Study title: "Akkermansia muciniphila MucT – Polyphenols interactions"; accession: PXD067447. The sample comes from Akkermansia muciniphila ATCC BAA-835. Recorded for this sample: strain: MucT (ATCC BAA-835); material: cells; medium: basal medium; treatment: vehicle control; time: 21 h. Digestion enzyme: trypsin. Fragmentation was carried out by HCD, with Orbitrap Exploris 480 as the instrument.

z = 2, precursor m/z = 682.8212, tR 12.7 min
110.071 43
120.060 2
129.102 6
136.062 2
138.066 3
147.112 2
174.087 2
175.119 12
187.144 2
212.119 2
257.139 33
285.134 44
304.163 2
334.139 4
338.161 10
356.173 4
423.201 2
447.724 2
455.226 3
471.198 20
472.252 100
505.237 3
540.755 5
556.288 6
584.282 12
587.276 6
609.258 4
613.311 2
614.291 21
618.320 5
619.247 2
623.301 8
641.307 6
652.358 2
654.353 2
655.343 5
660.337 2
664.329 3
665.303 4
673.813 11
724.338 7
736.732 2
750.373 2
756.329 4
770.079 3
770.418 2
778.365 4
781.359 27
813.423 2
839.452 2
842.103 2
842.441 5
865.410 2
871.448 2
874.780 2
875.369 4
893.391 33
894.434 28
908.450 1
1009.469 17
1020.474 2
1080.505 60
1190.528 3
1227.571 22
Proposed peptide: HFADIGHDPAER
How sure: very high
Also possible: none
PTMs: none
Elemental formula: C59H85N19O19
Intensity explained: 87%
Bonds covered: 10 of 11
Order taken from the database: P9-A10
Labelled peaks: 175.12 y1, 304.16 y2, 472.25 y4, 587.28 y5, 724.34 y6, 781.36 y7, 894.43 y8, 447.72 y8^2, 1009.47 y9, 505.24 y9^2, 1080.51 y10, 540.76 y10^2, 1227.57 y11, 614.29 y11^2, 285.13 b2, 356.17 b3, 471.20 b4, 584.28 b5, 641.31 b6, 778.37 b7, 893.39 b8, 1190.53 b11, 455.23 y4-17, 338.16 b3-18, 623.30 b6-18, 875.37 b8-18, 257.14 a2, 556.29 a5, 613.31 a6, 673.81 parent-18^2, 334.14 internal FAD, 423.20 internal DIGH, 110.07 H immonium